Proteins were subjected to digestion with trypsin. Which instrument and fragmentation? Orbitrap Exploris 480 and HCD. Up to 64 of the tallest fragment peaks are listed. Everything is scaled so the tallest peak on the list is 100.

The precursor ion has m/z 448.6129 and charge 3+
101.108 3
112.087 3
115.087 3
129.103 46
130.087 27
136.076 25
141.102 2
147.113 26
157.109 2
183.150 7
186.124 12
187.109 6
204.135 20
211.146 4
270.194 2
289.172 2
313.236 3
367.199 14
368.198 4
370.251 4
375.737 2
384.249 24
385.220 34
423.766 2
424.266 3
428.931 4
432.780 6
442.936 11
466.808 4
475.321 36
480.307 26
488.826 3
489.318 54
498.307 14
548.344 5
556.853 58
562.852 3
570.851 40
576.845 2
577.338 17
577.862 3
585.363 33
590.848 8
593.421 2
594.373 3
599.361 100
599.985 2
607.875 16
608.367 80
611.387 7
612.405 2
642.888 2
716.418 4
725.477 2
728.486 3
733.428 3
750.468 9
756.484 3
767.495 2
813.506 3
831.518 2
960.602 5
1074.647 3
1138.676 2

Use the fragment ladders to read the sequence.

A neutral mass of 1342.817 Da follows from the precursor at m/z 448.6129 with charge 3+.

Start at 19.018 (water plus a proton) and follow the y series from the C-terminus:
y1 147.113: +128.095 = K
y2 204.135: +57.022 = G
y3 367.199: +163.064 = Y
y5 577.338: +210.139 = a gap consistent with L/I + P
y ion 1074.647: +497.309 = an unassigned stretch
Gap from the last y ion to MH+: 269.18 = a gap consistent with L/I + R

b ladder, read from the N-terminal end, beginning with a proton (1.007):
b2 270.194: +269.187 = a gap consistent with L/I + R
b3 385.220: +115.026 = D
b4 498.307: +113.087 = L/I
b5 611.387: +113.080 = L/I
b6 767.495: +156.108 = R

Result: (269.187 Da)DLLR(210.139 Da)YGK, incomplete where a mass is shown. L stands for leucine or isoleucine, which have the same mass.

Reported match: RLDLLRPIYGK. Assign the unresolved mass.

269.187 Da is RL, whose residues add up to 269.185.
210.139 Da is PI, whose residues add up to 210.137.
Total: 1342.809 Da calculated, 1342.817 Da from the precursor.

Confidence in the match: 99%
Fragment assignments: 101.108 (K immonium); 112.087 (R-NH3 immonium); 129.103 (y(1)-H2O); 130.087 (y(1)-NH3); 136.076 (Y immonium); 147.113 (y(1)); 183.150 (int(PI-CO)); 186.124 (y(2)-H2O); 187.109 (y(2)-NH3); 204.135 (y(2)); 211.146 (int(PI)); 270.194 (b(2)); 289.172 (y(5)(2+)); 367.199 (y(3)); 368.198 (b(3)-NH3); 375.737 (b(6)-NH3(2+)); 384.249 (b(6)(2+)); 385.220 (b(3)); 423.766 (y(7)(2+)); 424.266 (b(7)-NH3(2+)); 432.780 (b(7)(2+)); 442.936 (prec-NH3(3+)); 480.307 (y(8)(2+)); 489.318 (b(8)(2+)); 498.307 (b(4)); 570.851 (b(9)(2+)); 577.338 (y(5)); 585.363 (y(10)-H2O(2+)); 590.848 (b(10)-NH3(2+)); 599.361 (b(10)(2+)); 611.387 (b(5)); 716.418 (y(6)-NH3); 750.468 (b(6)-NH3); 767.495 (b(6)); 960.602 (b(8)-NH3); 1074.647 (y(9))